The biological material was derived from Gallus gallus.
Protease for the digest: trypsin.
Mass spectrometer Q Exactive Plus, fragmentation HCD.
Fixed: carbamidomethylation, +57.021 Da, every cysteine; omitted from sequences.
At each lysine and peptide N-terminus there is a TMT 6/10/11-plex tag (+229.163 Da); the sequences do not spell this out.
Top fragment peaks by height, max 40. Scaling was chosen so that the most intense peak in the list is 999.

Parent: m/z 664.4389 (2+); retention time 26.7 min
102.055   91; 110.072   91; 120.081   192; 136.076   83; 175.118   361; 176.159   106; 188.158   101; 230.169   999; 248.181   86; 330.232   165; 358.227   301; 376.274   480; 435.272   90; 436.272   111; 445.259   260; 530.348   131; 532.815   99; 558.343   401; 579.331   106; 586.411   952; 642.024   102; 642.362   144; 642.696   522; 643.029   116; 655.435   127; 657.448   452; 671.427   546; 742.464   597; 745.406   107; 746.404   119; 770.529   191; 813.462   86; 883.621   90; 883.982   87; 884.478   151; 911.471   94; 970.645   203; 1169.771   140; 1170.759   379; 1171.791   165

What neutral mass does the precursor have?
Applying (m/z − 1.00728) × 2 yields 1326.863 Da.

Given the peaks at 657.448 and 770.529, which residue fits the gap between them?
Subtraction gives 113.081, which matches the residue mass of leucine or isoleucine (L/I) (113.084).

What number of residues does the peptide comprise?
Residue count: 8.

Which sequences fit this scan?
QSLLAPLK
How sure: confident

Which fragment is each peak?
376.274 → y1
586.411 → y3
657.448 → y4
770.529 → y5
883.621 → y6
970.645 → y7
358.227 → b1
445.259 → b2
558.343 → b3
671.427 → b4
742.464 → b5
330.232 → a1
530.348 → a3
655.435 → precursor-H2O++
230.169 → intact tag

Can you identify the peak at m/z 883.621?
It is y6 at m/z 883.621: the last 6 residues (LLAPLK), charge 1+.

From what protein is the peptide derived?
Type II alpha-keratin IIA (KRT5, Q6PVZ5), residues 153 to 160.

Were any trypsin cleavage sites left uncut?
Missed sites: 0.